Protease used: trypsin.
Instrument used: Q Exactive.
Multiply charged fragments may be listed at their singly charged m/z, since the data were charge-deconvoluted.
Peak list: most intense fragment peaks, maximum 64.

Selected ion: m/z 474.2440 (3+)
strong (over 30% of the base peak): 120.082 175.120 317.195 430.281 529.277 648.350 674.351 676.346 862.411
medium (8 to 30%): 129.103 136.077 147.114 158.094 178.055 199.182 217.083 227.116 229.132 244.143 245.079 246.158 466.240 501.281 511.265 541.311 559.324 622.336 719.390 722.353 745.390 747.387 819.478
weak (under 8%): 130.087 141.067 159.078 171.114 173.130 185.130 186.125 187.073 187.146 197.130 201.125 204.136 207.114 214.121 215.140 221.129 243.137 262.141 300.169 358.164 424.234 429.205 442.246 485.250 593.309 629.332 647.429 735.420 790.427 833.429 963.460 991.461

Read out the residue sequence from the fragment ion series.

In neutral form, the 3+ precursor at m/z 474.2440 has a mass of 1419.710 Da.

With water plus a proton (19.018) as the starting point, the y ladder from the C-terminus reads:
y1 175.120: +156.102 = R
y2 246.158: +71.038 = A
y3 317.195: +71.037 = A
y4 430.281: +113.086 = L/I
y5 559.324: +129.043 = E
y6 674.351: +115.027 = D
y7 745.390: +71.039 = A
Mass difference, last y ion to MH+: 675.33 = a gap (residues unknown)

b ladder (N-terminus first), start = proton (1.007):
b2 244.143: +243.136 = tentatively D + K, or R + S, order unknown
b4 442.246: +198.103 = tentatively P + T, order unknown
b5 529.277: +87.031 = S
b6 676.346: +147.069 = F
b7 747.387: +71.041 = A
b8 862.411: +115.024 = D
b9 991.461: +129.050 = E

So far the sequence reads (243.136 Da)(198.103 Da)SFADELAAR, with masses in place of the unread parts. Read L as L or I.

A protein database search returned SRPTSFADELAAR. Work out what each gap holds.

- SR: calculated 243.133, observed 243.136
- PT: calculated 198.100, observed 198.103
Its calculated mass is 1419.711 Da, and the precursor gives 1419.710.

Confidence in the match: very strong
Ions assigned: imm(F) 120.08 | a6+ 648.35 | y1+ 175.12 | y3+ 317.20 | y4+ 430.28 | y6+ 674.35 | b5+ 529.28 | b6+ 676.35 | b8+ 862.41 | y5+ 559.32 | b5-H2O+ 511.27 | b2-NH3+ 227.12 | a5+ 501.28 | y7+ 745.39 | y1-NH3+ 158.09 | internal-DE 245.08 | a7+ 719.39 | y2+ 246.16 | b2+ 244.14 | y2-NH3+ 229.13 | internal-DE-CO 217.08 | b7+ 747.39 | y5-H2O+ 541.31 | b9+ 991.46 | internal-EL-CO 215.14 | y3-NH3+ 300.17 | internal-AD 187.07 | a9+ 963.46 | b4-H2O+ 424.23 | internal-AD-CO 159.08 | internal-EL 243.14 | internal-DEL 358.16 | b4+ 442.25 | internal-LA 185.13